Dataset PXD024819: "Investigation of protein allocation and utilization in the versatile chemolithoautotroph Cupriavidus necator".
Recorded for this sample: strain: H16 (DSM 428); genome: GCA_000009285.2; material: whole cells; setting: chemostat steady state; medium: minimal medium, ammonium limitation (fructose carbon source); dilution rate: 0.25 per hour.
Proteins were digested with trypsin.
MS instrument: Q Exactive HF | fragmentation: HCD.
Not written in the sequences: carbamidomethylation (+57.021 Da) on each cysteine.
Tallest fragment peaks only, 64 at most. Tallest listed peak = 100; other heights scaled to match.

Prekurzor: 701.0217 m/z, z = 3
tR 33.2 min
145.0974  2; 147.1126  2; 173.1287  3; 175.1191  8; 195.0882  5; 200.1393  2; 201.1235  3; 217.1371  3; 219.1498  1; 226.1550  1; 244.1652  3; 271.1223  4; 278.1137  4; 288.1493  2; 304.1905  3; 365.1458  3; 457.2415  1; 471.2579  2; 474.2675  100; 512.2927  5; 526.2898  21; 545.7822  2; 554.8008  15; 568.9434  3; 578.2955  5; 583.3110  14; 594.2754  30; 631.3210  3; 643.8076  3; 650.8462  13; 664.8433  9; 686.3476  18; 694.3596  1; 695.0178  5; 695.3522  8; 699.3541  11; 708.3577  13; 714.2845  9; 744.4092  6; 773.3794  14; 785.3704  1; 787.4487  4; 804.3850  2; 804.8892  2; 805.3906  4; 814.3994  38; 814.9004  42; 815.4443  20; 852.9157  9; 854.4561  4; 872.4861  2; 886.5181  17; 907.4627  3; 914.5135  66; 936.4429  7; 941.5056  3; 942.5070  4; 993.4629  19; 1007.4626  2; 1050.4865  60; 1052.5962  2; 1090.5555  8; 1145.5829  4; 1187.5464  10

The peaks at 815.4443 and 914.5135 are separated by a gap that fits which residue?
A gap of 99.0692 fits valine (V), residue mass 99.0684.

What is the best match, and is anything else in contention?
MRLETLAVHGGYSPDPTTR [0.99]

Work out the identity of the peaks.
175.1191 -> y1 | 195.0882 -> int HG | 271.1223 -> b2-NH3 | 278.1137 -> int GGY | 288.1493 -> b2 | 365.1458 -> int GGYS | 457.2415 -> y4-NH3 | 474.2675 -> y4 | 526.2898 -> b9²⁺ | 554.8008 -> b10²⁺ | 583.3110 -> b11²⁺ | 594.2754 -> y11²⁺ | 631.3210 -> b5 | 643.8076 -> y12²⁺ | 664.8433 -> b12²⁺ | 686.3476 -> y6 | 695.0178 -> precursor-H2O³⁺ | 695.3522 -> precursor-NH3³⁺ | 699.3541 -> b13-H2O²⁺ | 708.3577 -> b13²⁺ | 744.4092 -> b6 | 773.3794 -> y7 | 787.4487 -> a7 | 805.3906 -> b15-H2O²⁺ | 814.3994 -> b15²⁺ | 814.9004 -> b15²⁺ M+1 | 815.4443 -> b7 | 886.5181 -> a8 | 907.4627 -> y17²⁺ | 914.5135 -> b8 | 936.4429 -> y8 | 993.4629 -> y9 | 1050.4865 -> y10 | 1187.5464 -> y11